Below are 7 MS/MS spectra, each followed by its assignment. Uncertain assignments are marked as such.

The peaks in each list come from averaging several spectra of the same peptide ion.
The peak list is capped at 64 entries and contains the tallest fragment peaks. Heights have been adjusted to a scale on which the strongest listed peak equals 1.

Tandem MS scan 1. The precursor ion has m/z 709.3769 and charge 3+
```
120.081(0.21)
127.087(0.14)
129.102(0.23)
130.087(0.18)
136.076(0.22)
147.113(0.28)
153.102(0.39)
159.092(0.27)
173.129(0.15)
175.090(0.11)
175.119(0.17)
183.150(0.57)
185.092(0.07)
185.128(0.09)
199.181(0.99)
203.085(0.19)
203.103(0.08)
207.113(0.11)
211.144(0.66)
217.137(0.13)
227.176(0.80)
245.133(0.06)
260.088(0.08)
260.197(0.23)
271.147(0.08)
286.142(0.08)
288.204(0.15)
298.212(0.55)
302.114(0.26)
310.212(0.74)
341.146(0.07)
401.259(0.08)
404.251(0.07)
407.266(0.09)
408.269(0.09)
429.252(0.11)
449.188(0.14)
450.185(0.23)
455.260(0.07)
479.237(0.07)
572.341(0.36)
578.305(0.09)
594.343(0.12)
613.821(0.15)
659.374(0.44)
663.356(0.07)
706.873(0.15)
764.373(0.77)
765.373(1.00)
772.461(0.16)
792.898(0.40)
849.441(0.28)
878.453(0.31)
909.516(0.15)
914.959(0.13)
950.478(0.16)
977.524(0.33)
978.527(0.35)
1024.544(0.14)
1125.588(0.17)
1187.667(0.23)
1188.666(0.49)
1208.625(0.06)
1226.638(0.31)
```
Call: ILAMLGDSVTTDHISPAGSIK
Estimated confidence: 99%
Fragment matches:
* 129.102 = y1-H2O
* 130.087 = y1-NH3
* 147.113 = y1
* 175.090 = AM-CO internal
* 185.092 = SP internal
* 185.128 = LA internal
* 199.181 = a2
* 203.085 = AM internal
* 203.103 = TT internal
* 217.137 = ML-CO internal
* 227.176 = b2
* 245.133 = ML internal
* 260.088 = GDS internal
* 260.197 = y2
* 286.142 = LGD internal
* 298.212 = b3
* 401.259 = a4
* 404.251 = y4
* 429.252 = b4
* 455.260 = y9^2
* 572.341 = y6
* 613.821 = y12^2
* 659.374 = y7
* 663.356 = y13^2
* 706.873 = y14^2
* 772.461 = y8
* 792.898 = y16^2
* 849.441 = y17^2
* 909.516 = y9
* 914.959 = y18^2
* 950.478 = y19^2
* 1024.544 = y10
* 1125.588 = y11
* 1208.625 = y12-H2O
* 1226.638 = y12

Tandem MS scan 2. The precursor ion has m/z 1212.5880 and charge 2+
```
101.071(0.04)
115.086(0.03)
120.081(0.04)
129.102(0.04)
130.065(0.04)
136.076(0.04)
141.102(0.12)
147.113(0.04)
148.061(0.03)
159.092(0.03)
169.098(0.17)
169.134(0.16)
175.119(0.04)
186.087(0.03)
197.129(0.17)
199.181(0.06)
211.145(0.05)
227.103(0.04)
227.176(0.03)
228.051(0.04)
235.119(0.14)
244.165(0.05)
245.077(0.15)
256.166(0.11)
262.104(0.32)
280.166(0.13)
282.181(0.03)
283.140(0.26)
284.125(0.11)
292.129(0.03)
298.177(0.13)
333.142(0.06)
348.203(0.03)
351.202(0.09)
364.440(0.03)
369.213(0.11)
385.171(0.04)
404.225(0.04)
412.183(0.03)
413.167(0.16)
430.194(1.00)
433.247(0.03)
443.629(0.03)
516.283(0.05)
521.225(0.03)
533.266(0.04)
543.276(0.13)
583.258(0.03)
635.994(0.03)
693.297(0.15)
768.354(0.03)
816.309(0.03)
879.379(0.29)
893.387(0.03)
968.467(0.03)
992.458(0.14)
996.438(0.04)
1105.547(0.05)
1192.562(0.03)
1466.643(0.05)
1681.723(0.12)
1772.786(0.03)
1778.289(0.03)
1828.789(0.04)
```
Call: IIPVTAFSQN[Deamidated]C[Carbamidomethyl]SLIWC[Carbamidomethyl]EQTR
Estimated confidence: 80%
Could also be: IIPVTAFSQ[Deamidated]NC[Carbamidomethyl]SLIWC[Carbamidomethyl]EQTR (prob. 5%)
Positional isomers that this scan does not fully resolve.
Fragment matches (top candidate):
* 101.071 = imm Q
* 120.081 = imm F
* 159.092 = imm W
* 175.119 = y1
* 199.181 = a2
* 227.176 = b2
* 404.225 = y3
* 533.266 = y4
* 693.297 = y5
* 879.379 = y6
* 992.458 = y7
* 1105.547 = y8

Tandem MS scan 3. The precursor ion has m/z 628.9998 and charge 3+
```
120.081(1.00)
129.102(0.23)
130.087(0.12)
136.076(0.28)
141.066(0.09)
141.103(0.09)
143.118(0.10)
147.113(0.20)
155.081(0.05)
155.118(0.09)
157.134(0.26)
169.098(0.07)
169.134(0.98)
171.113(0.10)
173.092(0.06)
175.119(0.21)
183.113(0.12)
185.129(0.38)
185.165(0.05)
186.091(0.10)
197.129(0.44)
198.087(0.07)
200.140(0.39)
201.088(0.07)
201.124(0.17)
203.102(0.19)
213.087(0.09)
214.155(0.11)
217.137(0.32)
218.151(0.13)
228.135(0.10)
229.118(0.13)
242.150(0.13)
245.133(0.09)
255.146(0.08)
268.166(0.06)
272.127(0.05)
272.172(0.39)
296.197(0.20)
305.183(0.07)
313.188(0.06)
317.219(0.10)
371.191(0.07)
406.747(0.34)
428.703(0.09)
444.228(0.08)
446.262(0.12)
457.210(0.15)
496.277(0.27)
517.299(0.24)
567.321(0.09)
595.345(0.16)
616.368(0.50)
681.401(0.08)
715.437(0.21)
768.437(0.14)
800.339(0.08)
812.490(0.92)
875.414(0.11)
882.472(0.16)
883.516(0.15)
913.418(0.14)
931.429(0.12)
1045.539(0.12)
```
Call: IAAGMGGGTGTGAAPVVAEVAK
Estimated confidence: 99%
Fragment matches:
* 129.102 = y1-H2O
* 130.087 = y1-NH3
* 147.113 = y1
* 157.134 = a2
* 185.129 = b2
* 200.140 = y2-H2O
* 201.124 = y2-NH3
* 218.151 = y2
* 268.166 = APV internal
* 296.197 = PVV internal
* 313.188 = b4
* 317.219 = y3
* 371.191 = AEVA internal
* 406.747 = y8^2
* 444.228 = b5
* 446.262 = y4
* 496.277 = PVVAE internal
* 517.299 = y5
* 595.345 = PVVAEV internal
* 616.368 = y6
* 715.437 = y7
* 812.490 = y8
* 913.418 = b12-H2O
* 931.429 = b12

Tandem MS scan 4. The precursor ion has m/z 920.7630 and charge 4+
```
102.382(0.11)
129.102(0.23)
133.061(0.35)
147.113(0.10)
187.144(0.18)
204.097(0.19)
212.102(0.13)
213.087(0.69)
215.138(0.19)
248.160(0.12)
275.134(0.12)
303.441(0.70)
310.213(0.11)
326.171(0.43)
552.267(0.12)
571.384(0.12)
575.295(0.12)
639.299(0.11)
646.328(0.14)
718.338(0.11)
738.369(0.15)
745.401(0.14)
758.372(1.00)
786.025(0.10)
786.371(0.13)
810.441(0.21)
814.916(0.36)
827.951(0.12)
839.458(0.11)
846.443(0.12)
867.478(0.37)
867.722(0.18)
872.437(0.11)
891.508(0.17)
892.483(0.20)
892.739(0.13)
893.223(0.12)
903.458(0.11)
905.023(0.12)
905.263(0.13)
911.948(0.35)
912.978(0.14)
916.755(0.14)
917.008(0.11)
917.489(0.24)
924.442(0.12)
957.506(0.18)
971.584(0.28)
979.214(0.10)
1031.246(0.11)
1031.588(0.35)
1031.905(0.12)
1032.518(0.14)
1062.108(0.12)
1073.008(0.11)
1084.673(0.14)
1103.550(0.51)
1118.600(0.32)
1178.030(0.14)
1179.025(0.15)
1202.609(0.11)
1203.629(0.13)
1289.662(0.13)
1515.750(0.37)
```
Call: ITLNM[Oxidation]GVGEAIADKKLLDNAAADLAAISGQKPLITK
Estimated confidence: 90%
Fragment matches:
* 129.102 = y1-H2O
* 147.113 = y1
* 187.144 = a2
* 215.138 = b2
* 248.160 = y2
* 310.213 = b3-H2O
* 571.384 = y5
* 646.328 = b6
* 745.401 = b7
* 891.508 = y18^2
* 892.483 = y35^4
* 892.739 = y35^4+i
* 971.584 = y9
* 979.214 = y29^3
* 1031.246 = y31^3
* 1031.588 = y31^3+i
* 1062.108 = y21^2
* 1084.673 = y10
* 1289.662 = b26-H2O^2

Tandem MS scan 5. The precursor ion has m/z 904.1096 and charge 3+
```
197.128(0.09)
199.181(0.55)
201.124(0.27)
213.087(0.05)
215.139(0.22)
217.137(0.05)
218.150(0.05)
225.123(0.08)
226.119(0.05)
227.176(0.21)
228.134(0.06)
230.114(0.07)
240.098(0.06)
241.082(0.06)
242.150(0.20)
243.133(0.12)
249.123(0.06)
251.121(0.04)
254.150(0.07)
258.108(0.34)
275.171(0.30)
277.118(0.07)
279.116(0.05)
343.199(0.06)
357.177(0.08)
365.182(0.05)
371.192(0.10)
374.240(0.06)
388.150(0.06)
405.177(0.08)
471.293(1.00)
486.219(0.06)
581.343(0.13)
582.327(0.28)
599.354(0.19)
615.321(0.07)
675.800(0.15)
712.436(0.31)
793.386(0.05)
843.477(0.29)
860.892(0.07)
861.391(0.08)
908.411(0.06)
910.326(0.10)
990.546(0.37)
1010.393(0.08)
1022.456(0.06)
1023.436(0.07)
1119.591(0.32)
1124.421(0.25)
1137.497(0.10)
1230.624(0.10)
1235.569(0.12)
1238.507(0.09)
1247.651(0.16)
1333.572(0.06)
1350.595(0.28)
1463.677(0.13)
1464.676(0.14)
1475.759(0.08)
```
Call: IIN[Deamidated]GGEHADNNVDIQEFMIQPVGAK
Estimated confidence: 98%
Fragment matches:
* 197.128 = PV internal
* 199.181 = a2
* 201.124 = y2-NH3
* 218.150 = y2
* 226.119 = QP internal
* 227.176 = b2
* 228.134 = VGA internal
* 230.114 = QE-CO internal
* 240.098 = QE-H2O internal
* 242.150 = IQ internal
* 249.123 = EF-CO internal
* 251.121 = FM-CO internal
* 254.150 = PVG internal
* 258.108 = QE internal
* 275.171 = y3
* 277.118 = EF internal
* 279.116 = FM internal
* 357.177 = DIQ internal
* 371.192 = IQE internal
* 374.240 = y4
* 405.177 = QEF internal
* 471.293 = y5
* 486.219 = DIQE internal
* 582.327 = y6-NH3
* 599.354 = y6
* 615.321 = y11-H2O^2
* 675.800 = b13^2
* 712.436 = y7
* 793.386 = b8
* 843.477 = y8
* 860.892 = b16^2
* 861.391 = b16^2+i
* 908.411 = b9
* 990.546 = y9
* 1022.456 = b10
* 1119.591 = y10
* 1230.624 = y11-NH3
* 1235.569 = b12
* 1247.651 = y11
* 1333.572 = b13-NH3
* 1350.595 = b13
* 1463.677 = b14
* 1464.676 = b14+i
* 1475.759 = y13

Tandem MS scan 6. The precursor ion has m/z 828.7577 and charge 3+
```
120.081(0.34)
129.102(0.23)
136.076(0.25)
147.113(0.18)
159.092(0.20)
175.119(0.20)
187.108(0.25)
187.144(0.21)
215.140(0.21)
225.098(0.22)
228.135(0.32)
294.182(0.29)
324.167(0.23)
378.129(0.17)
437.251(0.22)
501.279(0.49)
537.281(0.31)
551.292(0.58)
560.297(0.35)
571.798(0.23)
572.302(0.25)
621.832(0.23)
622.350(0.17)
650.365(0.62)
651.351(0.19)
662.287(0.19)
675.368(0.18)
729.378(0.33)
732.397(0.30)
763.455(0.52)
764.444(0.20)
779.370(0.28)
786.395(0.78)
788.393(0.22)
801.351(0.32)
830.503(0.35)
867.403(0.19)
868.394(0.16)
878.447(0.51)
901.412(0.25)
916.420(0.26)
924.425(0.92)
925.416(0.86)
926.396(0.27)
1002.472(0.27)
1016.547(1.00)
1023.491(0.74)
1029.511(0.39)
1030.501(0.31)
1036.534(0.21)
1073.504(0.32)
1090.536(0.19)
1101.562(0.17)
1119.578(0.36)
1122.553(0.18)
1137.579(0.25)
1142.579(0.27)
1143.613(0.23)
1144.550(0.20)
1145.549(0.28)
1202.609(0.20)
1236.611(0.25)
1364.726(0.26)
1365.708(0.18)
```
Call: ITGAAQMDGAILVVAATDGPMPQTR
Estimated confidence: 99%
Fragment matches:
* 175.119 = y1
* 187.144 = a2
* 215.140 = b2
* 501.279 = y4
* 729.378 = y6
* 786.395 = y7
* 901.412 = y8
* 916.420 = b10
* 1002.472 = y9
* 1029.511 = b11
* 1030.501 = b11+i
* 1073.504 = y10
* 1142.579 = b12
* 1144.550 = y11

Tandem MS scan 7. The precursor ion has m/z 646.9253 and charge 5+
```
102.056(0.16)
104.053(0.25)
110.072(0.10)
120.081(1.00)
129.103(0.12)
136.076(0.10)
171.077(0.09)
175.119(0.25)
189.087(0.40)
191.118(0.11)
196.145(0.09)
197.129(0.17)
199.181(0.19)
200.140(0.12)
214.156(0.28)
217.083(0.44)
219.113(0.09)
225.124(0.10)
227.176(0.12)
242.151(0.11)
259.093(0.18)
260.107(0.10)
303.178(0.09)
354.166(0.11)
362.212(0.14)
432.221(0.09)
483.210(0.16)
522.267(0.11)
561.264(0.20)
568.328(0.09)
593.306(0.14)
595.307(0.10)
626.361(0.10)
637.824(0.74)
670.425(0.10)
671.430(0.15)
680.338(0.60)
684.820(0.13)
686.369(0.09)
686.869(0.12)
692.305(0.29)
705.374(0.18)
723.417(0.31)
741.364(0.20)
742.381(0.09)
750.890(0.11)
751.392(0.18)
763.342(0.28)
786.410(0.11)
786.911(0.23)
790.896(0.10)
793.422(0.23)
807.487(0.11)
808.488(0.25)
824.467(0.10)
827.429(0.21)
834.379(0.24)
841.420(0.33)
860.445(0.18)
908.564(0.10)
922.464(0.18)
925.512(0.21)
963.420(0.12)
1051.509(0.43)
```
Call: ILEQC[Carbamidomethyl]LNN[Deamidated]MPEGPFKADHPLTTPPPKER
Estimated confidence: 45%
Could also be: ILEQC[Carbamidomethyl]LN[Deamidated]NMPEGPFKADHPLTTPPPKER (prob. 40%)
Positional isomers that this scan does not fully resolve.
Fragment matches (top candidate):
* 102.056 = imm E
* 104.053 = imm M
* 110.072 = imm H
* 120.081 = imm F
* 175.119 = y1
* 199.181 = a2
* 227.176 = b2
* 362.212 = y6^2
* 568.328 = y10^2
* 626.361 = y5
* 705.374 = y19^3
* 723.417 = y6
* 824.467 = y7
* 925.512 = y8

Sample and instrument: Sample source (organism): Escherichia coli. Fragmentation = HCD.